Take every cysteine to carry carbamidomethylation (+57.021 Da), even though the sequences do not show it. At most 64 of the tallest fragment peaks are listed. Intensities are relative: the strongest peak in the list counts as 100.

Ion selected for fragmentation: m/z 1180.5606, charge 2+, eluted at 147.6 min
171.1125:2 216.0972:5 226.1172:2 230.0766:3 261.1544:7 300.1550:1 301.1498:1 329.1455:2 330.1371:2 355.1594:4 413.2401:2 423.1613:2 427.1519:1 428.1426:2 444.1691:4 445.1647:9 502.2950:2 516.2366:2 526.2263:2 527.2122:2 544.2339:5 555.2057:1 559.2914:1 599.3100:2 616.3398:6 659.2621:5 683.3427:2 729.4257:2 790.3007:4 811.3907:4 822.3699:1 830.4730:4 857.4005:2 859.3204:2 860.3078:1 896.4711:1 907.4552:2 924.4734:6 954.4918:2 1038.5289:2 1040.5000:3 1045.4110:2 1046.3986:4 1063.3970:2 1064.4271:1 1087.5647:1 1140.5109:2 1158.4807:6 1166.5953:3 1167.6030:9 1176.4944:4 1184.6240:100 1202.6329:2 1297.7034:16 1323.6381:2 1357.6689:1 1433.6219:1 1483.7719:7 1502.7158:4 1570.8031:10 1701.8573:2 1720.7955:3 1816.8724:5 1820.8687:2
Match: SQNDVDMSWIPQETLNQINK, 0.99
Modified residues: none
Formula: C100H158N28O36S
Share of listed intensity explained: 82%
Cleavages seen: 15 of 19
Organism: Homo sapiens
Order not shown by the fragments: S1-Q2, Q12-E13, Q17-I18, N19-K20
Annotated peaks: y2+ 261.1544; y4+ 502.2950; y5+ 616.3398; y6+ 729.4257; y7+ 830.4730; y9+ 1087.5647; y10+ 1184.6240; y11+ 1297.7034; y12+ 1483.7719; y13+ 1570.8031; y14+ 1701.8573; y15+ 1816.8724; b2+ 216.0972; b3+ 330.1371; b4+ 445.1647; b5+ 544.2339; b6+ 659.2621; b7+ 790.3007; b9+ 1063.3970; b10+ 1176.4944; y5-NH3+ 599.3100; y10-H2O+ 1166.5953; y10-NH3+ 1167.6030; b4-H2O+ 427.1519; b4-NH3+ 428.1426; b5-H2O+ 526.2263; b5-NH3+ 527.2122; b8-H2O+ 859.3204; b8-NH3+ 860.3078; b9-H2O+ 1045.4110; b9-NH3+ 1046.3986; b10-H2O+ 1158.4807; a5+ 516.2366; internal PQ 226.1172; internal ND 230.0766; internal NDV 329.1455; internal PQE 355.1594; internal NDVD 444.1691

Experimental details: Species of origin: Homo sapiens. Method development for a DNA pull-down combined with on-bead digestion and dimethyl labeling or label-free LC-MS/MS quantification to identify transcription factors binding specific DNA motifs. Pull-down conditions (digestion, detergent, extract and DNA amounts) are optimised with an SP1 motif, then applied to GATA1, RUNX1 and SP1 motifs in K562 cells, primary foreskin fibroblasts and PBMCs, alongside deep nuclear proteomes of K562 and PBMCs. Recorded for this sample: strain: K562; treatment: none (nuclear proteome); extract: nuclear extract, FASP digest; method: label-free, SAX fractionation; fraction: SAX pH 3. Fragmentation: HCD.